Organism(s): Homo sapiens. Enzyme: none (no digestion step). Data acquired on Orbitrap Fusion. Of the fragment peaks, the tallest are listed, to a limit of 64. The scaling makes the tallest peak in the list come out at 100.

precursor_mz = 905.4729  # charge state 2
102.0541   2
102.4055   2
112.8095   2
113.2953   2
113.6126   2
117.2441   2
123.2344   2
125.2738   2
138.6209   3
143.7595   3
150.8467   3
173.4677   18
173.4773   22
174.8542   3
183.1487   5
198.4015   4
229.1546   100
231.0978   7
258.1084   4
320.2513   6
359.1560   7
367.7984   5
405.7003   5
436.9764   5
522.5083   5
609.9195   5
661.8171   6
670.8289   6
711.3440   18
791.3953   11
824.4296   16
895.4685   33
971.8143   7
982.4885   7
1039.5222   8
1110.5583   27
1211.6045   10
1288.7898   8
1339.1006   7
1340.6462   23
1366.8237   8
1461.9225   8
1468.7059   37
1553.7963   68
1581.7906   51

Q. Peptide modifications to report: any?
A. Modifications to report: none.

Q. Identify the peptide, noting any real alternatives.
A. IYRYDLASGATEQLPL (confidence 99%)

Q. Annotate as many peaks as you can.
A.
- 229.1546: y2
- 711.3440: b5
- 824.4296: b6
- 895.4685: b7
- 1039.5222: b9
- 1110.5583: b10
- 1211.6045: b11
- 1340.6462: b12
- 670.8289: b12 2+
- 1468.7059: b13
- 1581.7906: b14
- 791.3953: b14 2+
- 661.8171: b12-H2O 2+
- 1553.7963: a14
- 231.0978: int TE
- 258.1084: int EQ
- 359.1560: int TEQ
- 102.0541: immonium E

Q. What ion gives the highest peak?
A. At m/z 229.1546: y2, corresponding to the last 2 residues (PL), charge 1+.

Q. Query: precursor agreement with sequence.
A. Computed m/z 905.4727, giving +0.2 ppm error.

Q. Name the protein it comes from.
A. Sortilin-related receptor (SORL1, Q92673), residues 769 to 784.